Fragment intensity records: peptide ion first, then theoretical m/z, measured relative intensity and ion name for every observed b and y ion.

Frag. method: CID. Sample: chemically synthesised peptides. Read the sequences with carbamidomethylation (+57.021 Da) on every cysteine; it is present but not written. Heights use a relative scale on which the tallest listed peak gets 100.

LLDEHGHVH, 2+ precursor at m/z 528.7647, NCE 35
[
- 156.077 (27) = y1
- 227.175 (14) = b2
- 255.145 (16) = y2
- 293.646 (11) = y5 2+
- 342.202 (17) = b3
- 358.167 (12) = y6 2+
- 392.204 (12) = y3
- 401.696 (1) = b7 2+
- 415.681 (79) = y7 2+
- 449.226 (46) = y4
- 451.230 (7) = b8 2+
- 471.245 (15) = b4
- 472.223 (53) = y8 2+
- 586.284 (43) = y5
- 608.304 (26) = b5
- 665.325 (9) = b6
- 715.327 (18) = y6
- 802.384 (27) = b7
- 830.354 (62) = y7
- 901.453 (100) = b8
- 943.438 (2) = y8
]